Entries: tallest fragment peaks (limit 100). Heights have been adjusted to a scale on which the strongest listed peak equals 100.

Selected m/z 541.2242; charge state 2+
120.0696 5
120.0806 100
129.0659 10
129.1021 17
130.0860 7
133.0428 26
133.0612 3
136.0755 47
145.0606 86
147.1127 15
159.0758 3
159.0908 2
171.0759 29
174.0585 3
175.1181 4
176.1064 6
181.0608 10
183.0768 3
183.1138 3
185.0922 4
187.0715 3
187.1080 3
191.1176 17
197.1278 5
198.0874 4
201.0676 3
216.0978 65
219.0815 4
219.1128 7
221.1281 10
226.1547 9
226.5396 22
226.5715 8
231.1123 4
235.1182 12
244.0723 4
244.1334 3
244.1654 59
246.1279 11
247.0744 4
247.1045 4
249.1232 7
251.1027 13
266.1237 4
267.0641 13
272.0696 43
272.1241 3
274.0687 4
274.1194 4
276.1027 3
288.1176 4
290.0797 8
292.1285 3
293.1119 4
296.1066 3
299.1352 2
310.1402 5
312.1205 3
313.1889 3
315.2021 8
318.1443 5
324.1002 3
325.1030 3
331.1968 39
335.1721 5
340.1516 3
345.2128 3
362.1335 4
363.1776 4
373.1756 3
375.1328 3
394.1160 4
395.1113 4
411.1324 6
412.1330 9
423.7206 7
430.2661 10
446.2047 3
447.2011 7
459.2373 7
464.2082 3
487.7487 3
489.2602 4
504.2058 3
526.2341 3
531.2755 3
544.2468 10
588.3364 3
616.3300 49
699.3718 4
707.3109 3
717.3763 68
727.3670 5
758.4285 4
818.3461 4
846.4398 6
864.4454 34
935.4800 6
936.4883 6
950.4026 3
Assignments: 136.0755 -> immonium Y, 544.2468 -> y4, 447.2011 -> y3, 310.1402 -> y2, 247.0744 -> b2, 818.3461 -> y6-NH3, 219.0815 -> a2, 293.1119 -> y2-NH3, 707.3109 -> y5, 375.1328 -> b3, 950.4026 -> y7, 292.1285 -> y2-H2O
Leading candidate: MDQYPHQY
Confidence: 80%

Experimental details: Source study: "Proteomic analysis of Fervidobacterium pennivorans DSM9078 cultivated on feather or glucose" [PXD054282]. Material from Fervidobacterium pennivorans DSM 9078 was analysed. The sample: strain: DSM 9078; genome: CP003260. Proteolysis: trypsin. Instrument of acquisition: Orbitrap Exploris 480.